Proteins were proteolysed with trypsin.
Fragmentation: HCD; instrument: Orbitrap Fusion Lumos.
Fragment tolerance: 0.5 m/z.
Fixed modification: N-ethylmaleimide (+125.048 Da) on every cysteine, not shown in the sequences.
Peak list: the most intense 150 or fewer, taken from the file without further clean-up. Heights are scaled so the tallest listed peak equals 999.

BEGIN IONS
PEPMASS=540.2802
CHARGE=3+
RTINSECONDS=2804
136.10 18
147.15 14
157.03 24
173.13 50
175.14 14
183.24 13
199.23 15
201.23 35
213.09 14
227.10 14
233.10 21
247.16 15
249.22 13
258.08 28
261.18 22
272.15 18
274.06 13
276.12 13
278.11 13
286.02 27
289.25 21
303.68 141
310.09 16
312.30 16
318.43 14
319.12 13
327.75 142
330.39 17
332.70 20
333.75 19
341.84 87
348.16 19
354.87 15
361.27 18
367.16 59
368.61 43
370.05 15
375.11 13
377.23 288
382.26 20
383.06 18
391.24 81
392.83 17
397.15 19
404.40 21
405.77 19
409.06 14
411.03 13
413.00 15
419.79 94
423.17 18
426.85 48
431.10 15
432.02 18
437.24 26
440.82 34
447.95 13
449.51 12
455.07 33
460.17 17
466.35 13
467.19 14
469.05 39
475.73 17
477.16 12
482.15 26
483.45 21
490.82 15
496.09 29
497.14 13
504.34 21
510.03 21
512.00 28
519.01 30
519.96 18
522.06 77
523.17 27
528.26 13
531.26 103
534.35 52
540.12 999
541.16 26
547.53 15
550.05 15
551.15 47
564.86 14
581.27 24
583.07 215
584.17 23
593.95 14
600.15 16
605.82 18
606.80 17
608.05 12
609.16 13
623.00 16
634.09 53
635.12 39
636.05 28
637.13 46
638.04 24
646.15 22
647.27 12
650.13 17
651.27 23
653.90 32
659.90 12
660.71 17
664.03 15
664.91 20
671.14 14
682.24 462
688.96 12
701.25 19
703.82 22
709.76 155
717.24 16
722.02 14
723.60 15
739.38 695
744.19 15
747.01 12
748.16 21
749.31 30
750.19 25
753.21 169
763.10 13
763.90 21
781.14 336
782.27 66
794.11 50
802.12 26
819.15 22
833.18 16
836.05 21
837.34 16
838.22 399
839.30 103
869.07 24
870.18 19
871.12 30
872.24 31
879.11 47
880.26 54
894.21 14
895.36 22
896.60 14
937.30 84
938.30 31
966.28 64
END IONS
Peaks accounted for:
mz,ion
310.09,y2 +YK
367.16,y3 +G
496.09,y4 +E
583.07,y5 +S
739.38,y7 +GV
838.22,y8 +V
419.79,y8^2+
709.76,y13^2+
551.15,b5
781.14,b7 +MV
391.24,b7^2+
880.26,b8 +V
341.84,b6^2+ or y6^2+
682.24,y6 or b6
937.30,y9 or b9
497.14,y4 iso1
584.17,y5 iso1
782.27,b7 iso1
839.30,y8 iso1
Interpretation: SLVHNMVVGVSEGYK (confident, 99%)
Monoisotopic mass: 1617.8185 Da
Mass error: +0.2 ppm
Matched intensity: 40%
Neutral mass: 1617.819 Da
Order taken from the database: S1-L2, V3-N5, M6-V7, G9-V10, Y14-K15